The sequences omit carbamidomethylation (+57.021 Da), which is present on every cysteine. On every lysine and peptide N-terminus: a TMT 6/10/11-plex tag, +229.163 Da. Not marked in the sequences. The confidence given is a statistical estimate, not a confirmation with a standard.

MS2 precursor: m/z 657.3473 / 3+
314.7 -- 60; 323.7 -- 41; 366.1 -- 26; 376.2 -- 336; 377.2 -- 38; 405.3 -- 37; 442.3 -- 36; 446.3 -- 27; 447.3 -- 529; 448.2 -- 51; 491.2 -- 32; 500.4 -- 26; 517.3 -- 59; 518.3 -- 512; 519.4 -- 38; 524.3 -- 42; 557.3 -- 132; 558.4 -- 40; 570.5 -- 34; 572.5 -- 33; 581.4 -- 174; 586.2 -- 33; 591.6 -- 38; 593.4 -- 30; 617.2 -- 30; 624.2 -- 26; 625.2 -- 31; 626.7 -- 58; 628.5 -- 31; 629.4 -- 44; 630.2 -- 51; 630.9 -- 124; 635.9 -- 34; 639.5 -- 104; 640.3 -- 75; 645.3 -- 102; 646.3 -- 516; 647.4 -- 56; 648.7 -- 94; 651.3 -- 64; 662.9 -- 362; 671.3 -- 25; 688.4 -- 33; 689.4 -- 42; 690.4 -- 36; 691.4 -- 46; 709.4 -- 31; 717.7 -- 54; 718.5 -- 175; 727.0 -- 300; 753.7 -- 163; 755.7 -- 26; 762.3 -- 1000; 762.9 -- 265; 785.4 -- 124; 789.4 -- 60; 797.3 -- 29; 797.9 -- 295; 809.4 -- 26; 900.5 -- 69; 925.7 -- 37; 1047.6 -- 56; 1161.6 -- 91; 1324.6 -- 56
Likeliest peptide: LVDVEDM[Oxidation]NYQAAK (0.99)
Mods: oxidation on M7 | Error: -1.6 ppm | Explained intensity: 72% | Bonds covered: 10 of 12 | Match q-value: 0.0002 | Protein's organism: Rattus norvegicus | Observed mass: 1969.020 Da | Order not fixed by the main ion series: L1-V2, V4-E5
Marked peaks:
323.7 y(4) 2+
376.2 y(1)
377.2 y(1) 13C
405.3 y(5) 2+
442.3 b(2)
447.3 y(2)
448.2 y(2) 13C
518.3 y(3)
519.4 y(3) 13C
524.3 b(7) 2+
557.3 b(3)
558.4 b(3) 13C
581.4 b(8) 2+
593.4 y(8) 2+
646.3 y(4)
647.4 y(4) 13C
648.7 y(9)-H2O 2+
662.9 b(9) 2+
727.0 b(10) 2+
753.7 b(11)-H2O 2+
762.3 b(11) 2+
785.4 b(5)
797.9 b(12) 2+
809.4 y(5)
900.5 b(6)
1047.6 b(7)
1161.6 b(8)
1324.6 b(9)

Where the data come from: The sample analysed here came from Rattus norvegicus. Proteins were proteolysed with trypsin. Spectra were acquired by CID fragmentation; the instrument was Orbitrap Fusion Lumos. MS2 resolution: low (0.5 m/z tolerance).